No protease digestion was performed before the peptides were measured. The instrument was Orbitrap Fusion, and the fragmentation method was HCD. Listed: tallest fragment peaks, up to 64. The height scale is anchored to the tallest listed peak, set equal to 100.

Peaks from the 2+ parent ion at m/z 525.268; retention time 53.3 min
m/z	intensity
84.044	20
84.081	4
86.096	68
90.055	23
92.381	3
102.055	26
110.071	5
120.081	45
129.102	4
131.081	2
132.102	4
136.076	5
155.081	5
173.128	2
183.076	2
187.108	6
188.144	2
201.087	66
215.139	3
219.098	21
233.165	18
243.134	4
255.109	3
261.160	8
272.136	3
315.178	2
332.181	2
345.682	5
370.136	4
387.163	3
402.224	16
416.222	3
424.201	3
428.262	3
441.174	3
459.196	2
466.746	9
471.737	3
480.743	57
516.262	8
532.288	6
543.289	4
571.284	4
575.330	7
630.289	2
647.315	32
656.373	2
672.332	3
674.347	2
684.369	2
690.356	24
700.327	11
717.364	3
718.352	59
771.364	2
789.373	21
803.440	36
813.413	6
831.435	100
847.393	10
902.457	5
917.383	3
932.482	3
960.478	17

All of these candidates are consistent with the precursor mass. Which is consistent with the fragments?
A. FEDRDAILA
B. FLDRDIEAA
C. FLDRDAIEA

C, FLDRDAIEA. b and y ions with a match: 6 for A, 9 for B and 14 for C.

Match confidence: 0.99
Assigned peaks:
84.044 imm. E-H2O
86.096 imm. L/I
90.055 y1
102.055 imm. E
120.081 imm. F
201.087 y2-H2O
215.139 int IE-CO
219.098 y2
233.165 a2
243.134 int IE
261.160 b2
272.136 int DR
332.181 y3
387.163 int DRD
416.222 b7^2
471.737 b8-H2O^2
480.743 b8^2
516.262 p-H2O^2
532.288 b4
630.289 b5-NH3
647.315 b5
674.347 y6
690.356 a6
718.352 b6
771.364 y7-H2O
789.373 y7
803.440 a7
831.435 b7
902.457 y8
932.482 a8
960.478 b8